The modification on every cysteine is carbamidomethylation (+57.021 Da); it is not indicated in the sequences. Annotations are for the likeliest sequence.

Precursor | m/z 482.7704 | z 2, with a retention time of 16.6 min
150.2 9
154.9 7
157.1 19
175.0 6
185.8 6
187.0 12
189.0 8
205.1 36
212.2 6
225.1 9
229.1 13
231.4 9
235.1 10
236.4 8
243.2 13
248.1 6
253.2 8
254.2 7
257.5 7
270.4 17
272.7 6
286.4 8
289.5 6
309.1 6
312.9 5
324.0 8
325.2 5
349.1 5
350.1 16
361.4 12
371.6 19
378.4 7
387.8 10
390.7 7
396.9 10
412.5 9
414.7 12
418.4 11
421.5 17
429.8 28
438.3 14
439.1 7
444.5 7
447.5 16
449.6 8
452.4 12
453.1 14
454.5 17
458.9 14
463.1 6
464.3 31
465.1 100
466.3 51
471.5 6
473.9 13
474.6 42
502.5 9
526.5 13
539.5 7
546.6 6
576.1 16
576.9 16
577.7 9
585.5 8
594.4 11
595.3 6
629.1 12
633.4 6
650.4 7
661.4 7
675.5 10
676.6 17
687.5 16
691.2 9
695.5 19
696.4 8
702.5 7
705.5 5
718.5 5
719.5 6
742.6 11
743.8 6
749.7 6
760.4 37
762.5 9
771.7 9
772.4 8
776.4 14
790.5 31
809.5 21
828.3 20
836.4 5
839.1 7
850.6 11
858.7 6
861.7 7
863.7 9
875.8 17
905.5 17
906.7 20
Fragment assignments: y5 at 447.5, y6 +F at 594.4, y7 +T at 695.5, b2 +RL at 270.4, b7 at 719.5, b8 +A at 790.5, b7-NH3 at 702.5, precursor-H2O++ at 473.9, y6 M+1 at 595.3, y7 M+1 at 696.4
Possible identities:
  RLTFGGSAR [secure]
Theoretical neutral mass: 963.5250 Da
Precursor error: +1.3 ppm
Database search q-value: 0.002
Species: Streptomyces lividans
Order taken from the database: R1-L2, G5-S7

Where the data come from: Sample origin: Streptomyces lividans TK24. The study follows how the secreted proteome of Streptomyces lividans TK24 changes with growth medium and growth phase. Cultures were grown in minimal medium, minimal medium with casamino acids, nutrient broth or phage medium. Culture supernatants were sampled in mid-log, late-log and stationary phase, with biological replicates. Experimental condition: strain: TK24; material: culture supernatant (secretome); medium: minimal medium; time: late-log exponential phase; method: in-solution digestion. The proteins underwent trypsin digestion. These are CID spectra. Expect fragment mass errors of up to 0.5 m/z.